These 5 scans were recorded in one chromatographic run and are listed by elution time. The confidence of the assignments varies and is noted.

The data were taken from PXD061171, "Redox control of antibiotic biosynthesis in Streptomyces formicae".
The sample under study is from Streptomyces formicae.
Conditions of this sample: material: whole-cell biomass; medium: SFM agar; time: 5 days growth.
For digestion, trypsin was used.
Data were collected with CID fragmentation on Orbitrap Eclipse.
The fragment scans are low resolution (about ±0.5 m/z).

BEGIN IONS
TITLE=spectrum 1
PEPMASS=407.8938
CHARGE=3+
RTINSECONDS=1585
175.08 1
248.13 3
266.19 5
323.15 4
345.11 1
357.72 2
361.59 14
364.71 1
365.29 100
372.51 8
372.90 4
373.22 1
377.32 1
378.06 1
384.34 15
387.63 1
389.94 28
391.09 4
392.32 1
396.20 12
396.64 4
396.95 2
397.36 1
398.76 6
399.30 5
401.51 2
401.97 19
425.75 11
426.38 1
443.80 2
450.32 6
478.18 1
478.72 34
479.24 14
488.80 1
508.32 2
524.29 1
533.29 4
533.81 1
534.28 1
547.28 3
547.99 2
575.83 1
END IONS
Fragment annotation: no assignments
What it could be: unidentified
Precursor neutral mass: 1220.660 Da

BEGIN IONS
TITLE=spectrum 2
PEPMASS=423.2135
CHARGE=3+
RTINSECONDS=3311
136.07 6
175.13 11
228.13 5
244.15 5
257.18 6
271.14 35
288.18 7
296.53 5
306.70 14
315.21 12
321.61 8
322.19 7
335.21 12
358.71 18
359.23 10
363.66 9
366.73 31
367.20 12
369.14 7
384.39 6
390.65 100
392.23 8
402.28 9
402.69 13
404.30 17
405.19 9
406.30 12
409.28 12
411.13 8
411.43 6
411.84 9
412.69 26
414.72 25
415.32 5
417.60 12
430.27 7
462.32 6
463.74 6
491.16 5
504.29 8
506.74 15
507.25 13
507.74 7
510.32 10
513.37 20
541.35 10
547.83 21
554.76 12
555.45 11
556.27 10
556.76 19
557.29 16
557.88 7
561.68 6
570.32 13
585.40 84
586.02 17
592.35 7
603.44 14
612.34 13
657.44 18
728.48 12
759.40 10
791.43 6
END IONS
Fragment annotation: no assignments
What it could be: not identified
Precursor neutral mass: 1266.619 Da

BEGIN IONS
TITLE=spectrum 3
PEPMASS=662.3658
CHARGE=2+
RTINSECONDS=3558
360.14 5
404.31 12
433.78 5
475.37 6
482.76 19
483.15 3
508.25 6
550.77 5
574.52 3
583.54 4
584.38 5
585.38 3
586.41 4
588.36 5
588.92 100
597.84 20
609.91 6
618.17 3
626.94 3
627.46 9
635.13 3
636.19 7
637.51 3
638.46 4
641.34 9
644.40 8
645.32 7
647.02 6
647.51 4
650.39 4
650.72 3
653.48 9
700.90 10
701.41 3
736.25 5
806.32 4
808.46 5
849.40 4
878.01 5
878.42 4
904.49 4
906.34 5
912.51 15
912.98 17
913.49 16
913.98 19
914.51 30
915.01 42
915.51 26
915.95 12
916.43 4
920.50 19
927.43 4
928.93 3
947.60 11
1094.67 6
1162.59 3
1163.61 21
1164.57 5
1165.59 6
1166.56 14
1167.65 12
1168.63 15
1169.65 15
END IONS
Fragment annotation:
* 360.14 = y3 +PDE
* 736.25 = y6 +GYR
* 849.40 = y7 +I
* 920.50 = y8 +A
* 404.31 = b1 +(tmtpro)-V
* 475.37 = b2 +A
* 588.36 = b3 +I
* 808.46 = b5 +GY
* 482.76 = b6++ +R
* 588.92 = b8++ +PD
* 627.46 = b4-H2O
* 947.60 = b6-NH3
* 653.48 = prec-H2O++
What it could be: {"(tmtpro)-VAIGYRPDE": "strong"}
Molecular formula: C53[13C]7H95N13[15N]2O18
Theoretical neutral mass: 1322.7155 Da
Share of listed intensity explained: 32%
Cleavages seen: 6 of 8
Precursor neutral mass: 1322.717 Da

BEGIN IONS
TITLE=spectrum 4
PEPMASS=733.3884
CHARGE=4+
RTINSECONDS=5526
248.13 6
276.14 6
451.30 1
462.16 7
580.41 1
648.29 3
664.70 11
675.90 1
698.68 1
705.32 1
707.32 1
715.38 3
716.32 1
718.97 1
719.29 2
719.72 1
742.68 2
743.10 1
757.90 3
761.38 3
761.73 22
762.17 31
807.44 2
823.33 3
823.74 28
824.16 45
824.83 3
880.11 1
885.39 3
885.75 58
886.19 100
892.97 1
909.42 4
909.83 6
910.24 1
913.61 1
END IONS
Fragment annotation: no assignments
What it could be: not identified
Precursor neutral mass: 2929.524 Da

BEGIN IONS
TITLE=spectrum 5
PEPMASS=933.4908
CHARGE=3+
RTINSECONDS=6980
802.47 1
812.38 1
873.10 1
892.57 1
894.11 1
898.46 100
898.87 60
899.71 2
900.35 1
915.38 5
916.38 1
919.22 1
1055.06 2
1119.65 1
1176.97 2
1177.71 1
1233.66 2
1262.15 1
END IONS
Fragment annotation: no assignments
What it could be: not identified
Precursor neutral mass: 2797.451 Da